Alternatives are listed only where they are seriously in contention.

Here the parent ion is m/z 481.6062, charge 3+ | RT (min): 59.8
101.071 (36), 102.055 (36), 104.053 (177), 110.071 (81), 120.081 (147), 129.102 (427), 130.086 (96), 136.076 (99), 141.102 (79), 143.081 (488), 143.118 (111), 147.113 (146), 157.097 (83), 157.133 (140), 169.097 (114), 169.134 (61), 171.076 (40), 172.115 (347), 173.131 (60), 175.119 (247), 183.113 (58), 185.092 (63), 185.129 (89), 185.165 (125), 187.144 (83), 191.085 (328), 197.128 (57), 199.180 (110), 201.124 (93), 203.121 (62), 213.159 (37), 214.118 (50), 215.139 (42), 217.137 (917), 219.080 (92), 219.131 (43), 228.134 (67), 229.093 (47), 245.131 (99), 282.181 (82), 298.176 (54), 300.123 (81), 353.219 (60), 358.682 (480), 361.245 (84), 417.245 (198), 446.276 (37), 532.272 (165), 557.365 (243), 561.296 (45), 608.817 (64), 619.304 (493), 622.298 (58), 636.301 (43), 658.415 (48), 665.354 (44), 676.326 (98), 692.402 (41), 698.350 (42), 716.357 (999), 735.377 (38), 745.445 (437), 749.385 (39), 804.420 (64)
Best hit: LINNAIKN(deam)DLASR - 75%; alternatively other - 25%
Measured neutral mass: 1441.797 Da
Peak annotations: 175.12 = y(1), 446.28 = y(4), 561.30 = y(5), 676.33 = y(6), 804.42 = y(7), 608.82 = y(11)++, 665.35 = y(12)++, 199.18 = a(2)

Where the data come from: The sample material stems from Mus musculus. The sample: genotype: wild type. Peptides were produced with trypsin as the protease. Fragmentation was carried out by HCD, with Q Exactive Plus as the instrument.